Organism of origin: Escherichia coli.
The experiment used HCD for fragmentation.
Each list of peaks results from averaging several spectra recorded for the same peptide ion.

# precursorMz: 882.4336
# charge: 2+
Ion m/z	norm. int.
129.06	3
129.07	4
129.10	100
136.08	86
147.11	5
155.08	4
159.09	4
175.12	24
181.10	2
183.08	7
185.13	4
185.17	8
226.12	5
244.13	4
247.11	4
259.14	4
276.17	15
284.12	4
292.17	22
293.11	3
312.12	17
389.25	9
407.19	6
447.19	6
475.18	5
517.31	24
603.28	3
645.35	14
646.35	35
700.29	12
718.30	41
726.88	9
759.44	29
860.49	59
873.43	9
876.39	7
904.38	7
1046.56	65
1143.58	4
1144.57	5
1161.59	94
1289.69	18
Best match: E[Glu->pyro-Glu]AEYKDWTIEQITR
How sure: 0.99
PTMs: cyclisation to pyroglutamate on E1; Elemental formula: C79H118N20O26; Theoretical neutral mass: 1762.8526 Da; Bonds covered: 12 of 13
Peak assignments: 136.08 -> Y immonium, 155.08 -> a(2), 159.09 -> W immonium, 175.12 -> y(1), 183.08 -> b(2), 244.13 -> internal KD, 259.14 -> y(2)-NH3, 276.17 -> y(2), 284.12 -> a(3), 292.17 -> internal YK, 293.11 -> internal EY, 312.12 -> b(3), 389.25 -> y(3), 407.19 -> internal YKD, 447.19 -> a(4), 475.18 -> b(4), 517.31 -> y(4), 603.28 -> b(5), 645.35 -> y(10)^2, 646.35 -> y(5), 700.29 -> b(6)-H2O, 718.30 -> b(6), 726.88 -> y(11)^2, 759.44 -> y(6), 860.49 -> y(7), 873.43 -> precursor-H2O^2, 876.39 -> a(7), 904.38 -> b(7), 1046.56 -> y(8), 1143.58 -> y(9)-H2O, 1144.57 -> y(9)-NH3, 1161.59 -> y(9), 1289.69 -> y(10)